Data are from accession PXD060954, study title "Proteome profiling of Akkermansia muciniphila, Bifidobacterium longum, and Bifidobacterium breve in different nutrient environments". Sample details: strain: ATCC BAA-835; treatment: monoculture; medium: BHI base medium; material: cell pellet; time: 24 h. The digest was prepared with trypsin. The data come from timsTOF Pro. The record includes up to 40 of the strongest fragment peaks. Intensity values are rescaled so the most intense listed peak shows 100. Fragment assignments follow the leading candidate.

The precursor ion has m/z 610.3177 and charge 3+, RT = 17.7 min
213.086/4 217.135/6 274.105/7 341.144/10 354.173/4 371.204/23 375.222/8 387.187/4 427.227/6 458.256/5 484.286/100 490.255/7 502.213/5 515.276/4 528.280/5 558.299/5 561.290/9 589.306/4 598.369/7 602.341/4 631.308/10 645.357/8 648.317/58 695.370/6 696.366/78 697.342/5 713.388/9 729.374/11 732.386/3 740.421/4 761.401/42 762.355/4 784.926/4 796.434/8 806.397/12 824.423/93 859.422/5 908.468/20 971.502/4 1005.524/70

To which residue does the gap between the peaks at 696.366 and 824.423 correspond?
Difference 128.057, in line with glutamine (Q) (residue mass 128.059).

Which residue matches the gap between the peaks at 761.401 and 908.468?
The gap comes to 147.067. The residue that fits is phenylalanine (F), residue mass 147.068.

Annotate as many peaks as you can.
[(375.22, "y3"), (561.29, "y5"), (648.32, "y6"), (761.40, "y7"), (908.47, "y8"), (1005.52, "y9"), (371.20, "b3"), (484.29, "b4"), (696.37, "b6"), (824.42, "b7"), (354.17, "b3-NH3"), (796.43, "a7"), (213.09, "internal PD"), (341.14, "internal PDQ"), (387.19, "internal ISAD"), (631.31, "internal PFISAD")]

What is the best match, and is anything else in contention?
RVDIPDQPFISADVEK
ID confidence: almost certain
Other contenders: none